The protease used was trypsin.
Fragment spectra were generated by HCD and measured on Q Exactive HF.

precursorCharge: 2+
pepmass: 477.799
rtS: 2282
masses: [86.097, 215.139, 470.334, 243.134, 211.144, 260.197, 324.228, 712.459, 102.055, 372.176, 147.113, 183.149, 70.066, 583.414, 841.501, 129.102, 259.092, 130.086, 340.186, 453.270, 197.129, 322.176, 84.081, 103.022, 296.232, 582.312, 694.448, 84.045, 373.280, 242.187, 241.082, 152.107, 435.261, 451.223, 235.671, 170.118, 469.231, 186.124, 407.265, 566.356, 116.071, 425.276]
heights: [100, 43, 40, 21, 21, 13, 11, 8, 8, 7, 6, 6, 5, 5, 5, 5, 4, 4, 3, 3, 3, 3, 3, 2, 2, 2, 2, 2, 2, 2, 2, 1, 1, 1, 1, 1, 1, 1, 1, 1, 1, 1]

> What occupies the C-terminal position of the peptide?
K (lysine).

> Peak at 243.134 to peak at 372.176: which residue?
A difference of 129.042 is observed; it matches glutamate (E), residue mass 129.043.

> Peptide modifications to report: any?
No, there is none to report.

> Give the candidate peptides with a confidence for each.
LEEIPLIK (prob. 99%)

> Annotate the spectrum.
70.07 = Imm-P, 84.05 = Imm-E-18, 84.08 = Imm-K-17, 86.10 = Imm-L/I, 102.06 = Imm-E, 129.10 = y1-18, 130.09 = y1-17, 147.11 = y1, 183.15 = internal IP-28, 211.14 = internal IP, 215.14 = a2, 235.67 = y4^2+, 241.08 = internal EE-18, 242.19 = y2-18, 243.13 = b2, 259.09 = internal EE, 260.20 = y2, 322.18 = internal EIP-18, 324.23 = internal IPL, 340.19 = internal EIP, 372.18 = b3, 373.28 = y3, 453.27 = internal EIPL, 469.23 = internal EEIP, 470.33 = y4, 582.31 = b5, 583.41 = y5, 694.45 = y6-18, 712.46 = y6, 841.50 = y7